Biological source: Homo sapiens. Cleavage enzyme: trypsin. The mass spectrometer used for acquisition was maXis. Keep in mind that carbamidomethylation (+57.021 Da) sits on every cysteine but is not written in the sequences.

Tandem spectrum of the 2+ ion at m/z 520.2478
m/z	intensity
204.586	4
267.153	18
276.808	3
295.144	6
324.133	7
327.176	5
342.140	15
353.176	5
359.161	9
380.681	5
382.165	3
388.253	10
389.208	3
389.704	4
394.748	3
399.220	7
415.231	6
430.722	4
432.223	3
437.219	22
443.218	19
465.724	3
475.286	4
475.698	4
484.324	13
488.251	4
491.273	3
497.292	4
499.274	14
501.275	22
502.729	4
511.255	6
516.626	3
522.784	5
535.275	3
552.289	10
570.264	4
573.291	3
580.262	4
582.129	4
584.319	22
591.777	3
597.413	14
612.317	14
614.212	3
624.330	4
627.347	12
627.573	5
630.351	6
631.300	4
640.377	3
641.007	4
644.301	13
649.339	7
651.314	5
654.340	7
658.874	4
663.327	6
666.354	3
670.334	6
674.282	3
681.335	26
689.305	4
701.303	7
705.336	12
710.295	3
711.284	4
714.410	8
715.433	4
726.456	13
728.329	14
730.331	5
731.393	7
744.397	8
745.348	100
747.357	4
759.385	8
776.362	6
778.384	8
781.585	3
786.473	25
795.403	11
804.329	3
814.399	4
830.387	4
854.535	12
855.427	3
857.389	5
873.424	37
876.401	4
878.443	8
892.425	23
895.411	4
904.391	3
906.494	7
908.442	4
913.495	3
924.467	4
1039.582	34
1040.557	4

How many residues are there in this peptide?
It has 8 residues.

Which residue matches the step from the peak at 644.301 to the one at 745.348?
The peaks are 101.047 apart, matching threonine (T) with residue mass 101.048.

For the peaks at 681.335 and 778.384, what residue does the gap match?
The two peaks differ by 97.049; this matches proline (P), residue mass 97.053.

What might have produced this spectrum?
* FFTREPQD, 99%

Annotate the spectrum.
359.161: y3 | 644.301: y5 | 745.348: y6 | 892.425: y7 | 295.144: b2 | 552.289: b4 | 681.335: b5 | 778.384: b6 | 389.704: b6^2+ | 728.329: y6-17 | 535.275: b4-17 | 663.327: b5-18 | 267.153: a2

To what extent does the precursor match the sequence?
Since the calculated m/z is 520.2458, the error works out to +3.8 ppm.

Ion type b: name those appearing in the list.
b2, b4, b5 and b6.